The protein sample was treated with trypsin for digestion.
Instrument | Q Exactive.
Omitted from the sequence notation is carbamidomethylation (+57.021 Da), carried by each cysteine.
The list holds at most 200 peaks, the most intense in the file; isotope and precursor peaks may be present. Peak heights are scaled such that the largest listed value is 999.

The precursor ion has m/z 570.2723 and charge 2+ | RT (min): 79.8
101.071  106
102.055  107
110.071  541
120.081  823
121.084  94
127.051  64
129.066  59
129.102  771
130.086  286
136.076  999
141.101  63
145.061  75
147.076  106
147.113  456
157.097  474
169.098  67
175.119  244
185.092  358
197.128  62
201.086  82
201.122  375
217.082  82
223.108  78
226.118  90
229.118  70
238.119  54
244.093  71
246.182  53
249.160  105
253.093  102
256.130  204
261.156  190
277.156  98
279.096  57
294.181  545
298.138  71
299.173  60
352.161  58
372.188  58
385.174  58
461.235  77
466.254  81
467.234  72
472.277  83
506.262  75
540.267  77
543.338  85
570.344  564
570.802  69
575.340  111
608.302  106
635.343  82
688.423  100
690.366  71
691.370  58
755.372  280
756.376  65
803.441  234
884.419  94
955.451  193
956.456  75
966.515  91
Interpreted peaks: 102.055 immonium E | 120.081 immonium F | 121.084 immonium F 13C | 129.102 y1-H2O+ | 130.086 y1-NH3+ | 147.113 y1+ | 157.097 a2+ | 185.092 b2+ | 238.119 b3-H2O+ | 256.130 b3+ | 261.156 y2+ | 298.138 internal PAE | 372.188 y3-H2O+ | 385.174 b4+ | 461.235 y4+ | 608.302 y5+ | 755.372 y6+ | 756.376 y6+ 13C | 884.419 y7+ | 955.451 y8+ | 956.456 y8+ 13C
Sequence: SPAEFFAENK 0.99
Mass error: +0.5 ppm; Explained intensity: 44%